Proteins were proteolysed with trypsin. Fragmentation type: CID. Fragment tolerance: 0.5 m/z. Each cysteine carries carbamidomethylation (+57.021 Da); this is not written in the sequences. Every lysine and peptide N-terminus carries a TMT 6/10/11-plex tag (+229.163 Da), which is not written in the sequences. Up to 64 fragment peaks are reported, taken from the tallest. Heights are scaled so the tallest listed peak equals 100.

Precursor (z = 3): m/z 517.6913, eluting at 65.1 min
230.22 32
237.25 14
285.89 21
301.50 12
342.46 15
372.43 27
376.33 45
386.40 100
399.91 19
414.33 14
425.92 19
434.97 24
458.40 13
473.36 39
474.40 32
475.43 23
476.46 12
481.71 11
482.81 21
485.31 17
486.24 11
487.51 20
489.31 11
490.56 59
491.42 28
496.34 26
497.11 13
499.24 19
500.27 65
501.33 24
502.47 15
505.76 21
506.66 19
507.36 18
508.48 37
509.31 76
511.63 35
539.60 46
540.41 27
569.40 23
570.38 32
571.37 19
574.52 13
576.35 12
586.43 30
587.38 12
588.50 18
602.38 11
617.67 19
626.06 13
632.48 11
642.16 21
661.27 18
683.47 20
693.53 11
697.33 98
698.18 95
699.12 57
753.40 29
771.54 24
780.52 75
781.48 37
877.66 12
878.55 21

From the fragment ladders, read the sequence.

For the precursor at m/z 517.6913 in charge state 3+, the neutral mass is 1550.052 Da.

Series: y; read from: C-terminus; start: water plus a proton (19.018):
y1 376.33: +357.31 = K(+229.16)
y2 473.36: +97.03 = P
y3 570.38: +97.02 = P
y4 683.47: +113.09 = L/I
y5 780.52: +97.05 = P
From the last y ion to the whole peptide (MH+): 770.54 = an unread stretch

These steps get as far as {770.54}PLPPK, leaving the gaps open. Leu and Ile weigh the same, so both are written L.

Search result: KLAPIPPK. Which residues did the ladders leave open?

770.54: [TMT6plex]-K[TMT6plex]LA, 770.542 by calculation
Total: 1550.053 Da calculated, 1550.052 Da from the precursor.

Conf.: probable, 95%
Peak labels: 285.89 -> y3(2+), 342.46 -> y4(2+), 376.33 -> y1, 386.40 -> b3(2+), 434.97 -> b4(2+), 473.36 -> y2, 570.38 -> y3, 588.50 -> b7(2+), 683.47 -> y4, 771.54 -> b3, 780.52 -> y5, 781.48 -> y5 13C